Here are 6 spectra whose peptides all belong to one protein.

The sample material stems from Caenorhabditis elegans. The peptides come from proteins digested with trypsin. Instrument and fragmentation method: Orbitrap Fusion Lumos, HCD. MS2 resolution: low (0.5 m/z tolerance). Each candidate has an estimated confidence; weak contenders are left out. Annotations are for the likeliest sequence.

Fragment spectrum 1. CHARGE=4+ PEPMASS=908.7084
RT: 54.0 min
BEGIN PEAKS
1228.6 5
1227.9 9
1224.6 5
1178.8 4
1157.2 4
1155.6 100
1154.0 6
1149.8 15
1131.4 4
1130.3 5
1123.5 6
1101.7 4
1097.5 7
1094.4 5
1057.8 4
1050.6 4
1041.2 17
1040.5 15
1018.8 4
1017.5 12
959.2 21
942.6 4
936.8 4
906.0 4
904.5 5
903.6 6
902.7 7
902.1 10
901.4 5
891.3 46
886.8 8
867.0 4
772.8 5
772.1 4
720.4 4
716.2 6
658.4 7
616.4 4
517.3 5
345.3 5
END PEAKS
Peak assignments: 345.3 = y3, 517.3 = y5, 616.4 = y6, 658.4 = y13++, 720.4 = b13++, 901.4 = y17++, 959.2 = y18++, 1017.5 = y10, 1040.5 = y19++, 1101.7 = b19++, 1154.0 = y21++, 1155.6 = y31+++, 1227.9 = y22++
Peptide call: APPSQDVLKEIFNLYDEELDGKIDGTQVGDVAR
Probability correct: 0.99

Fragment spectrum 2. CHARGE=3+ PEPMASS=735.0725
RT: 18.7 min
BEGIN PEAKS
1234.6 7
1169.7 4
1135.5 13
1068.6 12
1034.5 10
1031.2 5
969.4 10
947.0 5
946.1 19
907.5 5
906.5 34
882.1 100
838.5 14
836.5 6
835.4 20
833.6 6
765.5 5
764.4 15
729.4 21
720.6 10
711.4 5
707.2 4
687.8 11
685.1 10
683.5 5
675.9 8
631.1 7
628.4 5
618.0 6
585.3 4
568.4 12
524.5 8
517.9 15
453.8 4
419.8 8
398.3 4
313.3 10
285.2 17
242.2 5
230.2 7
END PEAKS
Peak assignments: 285.2 = y2-H2O or a4, 313.3 = b4, 419.8 = b9++, 453.8 = y8++, 517.9 = y9++, 568.4 = y10++, 618.0 = y11++, 631.1 = y17+++, 675.9 = b14-H2O++, 683.5 = y12++, 685.1 = b14++, 687.8 = y19+++, 720.6 = b15++, 729.4 = prec-H2O+++, 764.4 = y6, 765.5 = y6 isotope, 833.6 = y15++, 835.4 = y7, 836.5 = y7 isotope, 838.5 = b9, 882.1 = y16++, 906.5 = y8, 907.5 = y8 isotope, 946.1 = y17++, 969.4 = b10, 1031.2 = y19++, 1034.5 = y9, 1068.6 = b11, 1135.5 = y10, 1169.7 = b12, 1234.6 = y11
Peptide call: AAGLKPTQAMVTKAAGQEFKR
Probability correct: 0.99

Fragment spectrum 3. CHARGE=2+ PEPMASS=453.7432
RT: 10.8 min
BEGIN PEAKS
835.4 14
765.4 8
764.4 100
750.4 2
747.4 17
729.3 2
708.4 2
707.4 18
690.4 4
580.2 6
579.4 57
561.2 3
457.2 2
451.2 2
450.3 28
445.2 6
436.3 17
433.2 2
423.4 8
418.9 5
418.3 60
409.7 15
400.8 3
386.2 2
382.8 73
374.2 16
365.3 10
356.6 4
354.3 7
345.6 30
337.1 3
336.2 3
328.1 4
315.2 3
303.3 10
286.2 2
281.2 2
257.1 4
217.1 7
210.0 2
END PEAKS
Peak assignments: 286.2 = y2-NH3, 303.3 = y2, 328.1 = b4, 354.3 = y5++, 382.8 = y6++, 418.3 = y7++, 450.3 = y3, 451.2 = y3 isotope, 457.2 = b5, 561.2 = y4-H2O, 579.4 = y4, 580.2 = y4 isotope, 690.4 = y5-NH3, 707.4 = y5, 708.4 = y5 isotope, 747.4 = y6-NH3, 764.4 = y6, 765.4 = y6 isotope, 835.4 = y7
Peptide call: AAGQEFKR
Probability correct: 0.99

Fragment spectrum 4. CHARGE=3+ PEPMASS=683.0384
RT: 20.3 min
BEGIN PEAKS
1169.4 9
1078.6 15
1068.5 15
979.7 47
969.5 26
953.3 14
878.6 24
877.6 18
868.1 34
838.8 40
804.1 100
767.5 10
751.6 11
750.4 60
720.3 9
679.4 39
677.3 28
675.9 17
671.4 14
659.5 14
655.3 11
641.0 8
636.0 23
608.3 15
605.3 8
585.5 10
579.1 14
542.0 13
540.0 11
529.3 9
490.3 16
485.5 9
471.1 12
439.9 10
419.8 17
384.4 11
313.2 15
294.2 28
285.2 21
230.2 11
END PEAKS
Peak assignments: 285.2 = a4, 294.2 = y2, 313.2 = b4, 384.4 = b8++, 419.8 = b9++, 439.9 = y8++, 485.5 = b10++, 490.3 = y9++, 540.0 = y10++, 579.1 = y16+++, 585.5 = b12++ or b18+++, 605.3 = y11++, 608.3 = y5, 636.0 = y18+++, 659.5 = y19+++, 675.9 = b14-H2O++, 677.3 = prec-H2O+++, 679.4 = y6, 720.3 = b15++, 750.4 = y7, 751.6 = y7 isotope, 767.5 = b8, 804.1 = y15++, 838.8 = b9, 868.1 = y16++, 877.6 = b18++, 878.6 = y8, 953.3 = y18++, 969.5 = b10, 979.7 = y9, 1068.5 = b11, 1078.6 = y10
Peptide call: AAGLKPTQAMVTKAAGQEFK
Probability correct: 0.99

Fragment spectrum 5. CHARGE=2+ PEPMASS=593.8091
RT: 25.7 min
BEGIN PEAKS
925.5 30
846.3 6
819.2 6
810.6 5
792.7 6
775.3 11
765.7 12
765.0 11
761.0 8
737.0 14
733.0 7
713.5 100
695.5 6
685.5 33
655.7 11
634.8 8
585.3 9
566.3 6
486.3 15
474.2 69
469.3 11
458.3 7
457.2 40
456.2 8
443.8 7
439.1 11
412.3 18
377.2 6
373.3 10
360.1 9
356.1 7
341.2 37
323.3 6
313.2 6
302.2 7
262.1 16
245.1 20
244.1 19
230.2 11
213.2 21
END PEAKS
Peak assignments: 244.1 = y2-H2O, 245.1 = y2-NH3, 262.1 = y2, 313.2 = a3, 323.3 = b3-H2O, 341.2 = b3, 360.1 = y3-NH3, 377.2 = y3, 412.3 = b4, 456.2 = y4-H2O, 457.2 = y4-NH3, 458.3 = y4-NH3 isotope, 469.3 = b5, 474.2 = y4, 566.3 = b6, 685.5 = a7, 695.5 = b7-H2O, 713.5 = b7, 775.3 = y7, 810.6 = b8, 846.3 = y8, 925.5 = b9
Peptide call: KVLAGPFPDQD
Probability correct: 0.99

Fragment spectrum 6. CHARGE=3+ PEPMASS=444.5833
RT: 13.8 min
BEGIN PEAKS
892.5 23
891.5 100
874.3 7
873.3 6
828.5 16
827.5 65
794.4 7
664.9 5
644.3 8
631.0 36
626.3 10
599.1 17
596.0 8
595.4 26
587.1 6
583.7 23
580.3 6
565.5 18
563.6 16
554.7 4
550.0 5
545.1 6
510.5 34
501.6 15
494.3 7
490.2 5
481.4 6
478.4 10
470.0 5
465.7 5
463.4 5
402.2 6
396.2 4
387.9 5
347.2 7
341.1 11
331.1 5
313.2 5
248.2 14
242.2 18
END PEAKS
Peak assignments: 248.2 = y2, 313.2 = b4, 494.3 = y4, 510.5 = y9++, 565.5 = y5, 595.4 = y11++, 631.0 = y12++, 794.4 = y7, 891.5 = y8, 892.5 = y8 isotope
Peptide call: AAGLKPTQAM[+15.9949]VTK
Probability correct: 0.99

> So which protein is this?
Myosin, essential light chain (mlc-3, P53014).

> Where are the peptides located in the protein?
APPSQDVLKEIFNLYDEELDGKIDGTQVGDVAR (2-34), AAGLKPTQAMVTK (35-47), AAGLKPTQAMVTKAAGQEFK (35-54), AAGLKPTQAMVTKAAGQEFKR (35-55), AAGQEFKR (48-55), KVLAGPFPDQD (143-153).

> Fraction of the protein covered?
65 of the 153 residues, or 42%.